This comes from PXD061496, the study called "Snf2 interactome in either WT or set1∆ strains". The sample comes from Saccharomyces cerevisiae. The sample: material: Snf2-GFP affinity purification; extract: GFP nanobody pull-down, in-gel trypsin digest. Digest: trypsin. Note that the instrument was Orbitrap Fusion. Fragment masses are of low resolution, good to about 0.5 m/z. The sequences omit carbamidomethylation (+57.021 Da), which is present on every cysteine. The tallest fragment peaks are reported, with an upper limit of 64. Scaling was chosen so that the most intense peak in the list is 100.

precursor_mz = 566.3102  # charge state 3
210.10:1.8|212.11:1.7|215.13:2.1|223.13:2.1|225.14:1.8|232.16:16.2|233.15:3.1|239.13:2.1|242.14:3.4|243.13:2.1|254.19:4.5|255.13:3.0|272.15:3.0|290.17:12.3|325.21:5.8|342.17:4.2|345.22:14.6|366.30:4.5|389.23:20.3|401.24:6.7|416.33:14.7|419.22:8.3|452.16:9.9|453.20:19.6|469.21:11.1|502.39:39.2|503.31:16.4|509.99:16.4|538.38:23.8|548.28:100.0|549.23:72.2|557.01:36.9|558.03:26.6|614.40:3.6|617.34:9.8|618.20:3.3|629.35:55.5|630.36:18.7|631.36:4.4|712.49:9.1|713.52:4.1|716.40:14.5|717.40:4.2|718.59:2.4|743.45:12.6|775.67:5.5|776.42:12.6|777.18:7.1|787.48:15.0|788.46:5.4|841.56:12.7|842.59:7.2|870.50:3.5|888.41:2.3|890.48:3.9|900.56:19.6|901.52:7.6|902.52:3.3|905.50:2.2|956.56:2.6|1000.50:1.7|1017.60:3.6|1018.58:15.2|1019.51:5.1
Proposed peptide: DMRSLSSKLKYNVR
Match confidence: fairly confident
Mods: none; Chemical formula: C72H125N23O22S; Calculated mass: 1695.9090 Da; Mass error: -0.1 ppm; Bond coverage: 5 of 13; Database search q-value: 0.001; Protein's organism: Saccharomyces cerevisiae; Observed mass: 1695.909 Da; Order not shown by the fragments: D1-L5, K10-N12, V13-R14
Assignments:
548.28: y9 2+
389.23: b7 2+
905.50: b8
453.20: b8 2+
1018.58: b9
509.99: b9 2+
712.49: b12 2+
1019.51: b9 isotope